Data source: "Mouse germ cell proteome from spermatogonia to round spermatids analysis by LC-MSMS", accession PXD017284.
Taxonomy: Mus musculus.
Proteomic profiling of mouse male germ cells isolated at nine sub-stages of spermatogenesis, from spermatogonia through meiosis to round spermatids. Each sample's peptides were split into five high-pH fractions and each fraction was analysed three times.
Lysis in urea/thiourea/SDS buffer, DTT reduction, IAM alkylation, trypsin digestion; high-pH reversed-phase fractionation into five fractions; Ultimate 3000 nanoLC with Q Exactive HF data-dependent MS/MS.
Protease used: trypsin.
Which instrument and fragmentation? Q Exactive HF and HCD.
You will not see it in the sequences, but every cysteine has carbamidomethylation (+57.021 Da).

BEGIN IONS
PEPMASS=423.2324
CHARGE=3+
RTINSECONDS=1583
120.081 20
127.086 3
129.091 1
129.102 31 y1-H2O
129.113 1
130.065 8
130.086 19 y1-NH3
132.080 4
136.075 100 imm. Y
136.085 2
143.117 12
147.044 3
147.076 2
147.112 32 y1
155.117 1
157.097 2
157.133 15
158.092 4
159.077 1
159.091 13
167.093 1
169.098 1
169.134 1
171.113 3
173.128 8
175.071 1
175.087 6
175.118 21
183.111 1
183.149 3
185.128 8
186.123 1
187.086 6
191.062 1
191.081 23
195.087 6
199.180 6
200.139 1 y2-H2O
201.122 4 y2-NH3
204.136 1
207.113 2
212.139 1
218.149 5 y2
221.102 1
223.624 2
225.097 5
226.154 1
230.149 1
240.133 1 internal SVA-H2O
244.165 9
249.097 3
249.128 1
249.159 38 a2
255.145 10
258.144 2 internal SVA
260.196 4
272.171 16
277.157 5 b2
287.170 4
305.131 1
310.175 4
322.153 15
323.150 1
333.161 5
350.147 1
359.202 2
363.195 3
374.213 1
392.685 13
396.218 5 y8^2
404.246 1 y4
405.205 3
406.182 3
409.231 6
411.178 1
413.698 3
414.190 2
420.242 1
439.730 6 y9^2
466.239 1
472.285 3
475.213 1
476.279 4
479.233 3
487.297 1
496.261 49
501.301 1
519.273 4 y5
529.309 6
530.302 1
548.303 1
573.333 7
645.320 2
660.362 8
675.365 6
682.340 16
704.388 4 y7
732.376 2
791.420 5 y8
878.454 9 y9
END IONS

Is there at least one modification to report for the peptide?
No, nothing to report.

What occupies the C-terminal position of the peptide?
Lysine, K.

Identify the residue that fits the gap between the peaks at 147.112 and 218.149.
Gap: 71.037 | Match: alanine (A) | Residue mass: 71.037

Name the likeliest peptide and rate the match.
YILSSGKDSVAK (confidence 99%)

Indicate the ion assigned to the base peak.
The annotation at m/z 136.075 is imm. Y, which stands for the immonium ion of tyrosine.